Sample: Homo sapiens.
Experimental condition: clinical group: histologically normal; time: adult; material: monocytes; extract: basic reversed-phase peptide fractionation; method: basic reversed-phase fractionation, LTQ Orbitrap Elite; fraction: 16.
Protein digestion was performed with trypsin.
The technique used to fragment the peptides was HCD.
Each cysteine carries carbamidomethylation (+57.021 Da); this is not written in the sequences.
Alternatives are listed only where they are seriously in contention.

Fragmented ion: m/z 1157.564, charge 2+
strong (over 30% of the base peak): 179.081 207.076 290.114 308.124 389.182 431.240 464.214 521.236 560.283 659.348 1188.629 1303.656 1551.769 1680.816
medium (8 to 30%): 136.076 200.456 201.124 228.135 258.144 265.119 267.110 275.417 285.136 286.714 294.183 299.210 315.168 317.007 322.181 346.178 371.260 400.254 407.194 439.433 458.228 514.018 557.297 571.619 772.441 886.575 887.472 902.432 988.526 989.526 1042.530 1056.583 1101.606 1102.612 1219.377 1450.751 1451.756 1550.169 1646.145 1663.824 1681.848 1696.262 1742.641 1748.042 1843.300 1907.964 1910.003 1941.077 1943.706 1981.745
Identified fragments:
ion	m/z
immonium Y	136.076
a1	179.081
int TV	201.124
b1	207.076
int GGL	228.135
int TVG	258.144
int EH	267.110
int HF	285.136
b2-H2O	290.114
y2	294.183
b2	308.124
int TVGG	315.168
b3-H2O	389.182
b3	407.194
y3	431.240
b4	464.214
b5	521.236
y4	560.283
y5	659.348
y6	772.441
y7	887.472
y8	988.526
y8 isotope	989.526
y9	1101.606
y9 isotope	1102.612
y10	1188.629
y11	1303.656
y13	1551.769
y14	1680.816
y17	1907.964
Candidate: (carb)-YTVGGLETFDSLTDLVEHFK
Confidence: confident
Formula: C105H156N24O35 | Monoisotopic mass: 2313.1165 Da | Explained intensity: 72% | Protein: Tyrosine-protein phosphatase non-receptor type 6 (PTPN6, P29350) | Residues the ladder does not order: T8-F9, F19-K20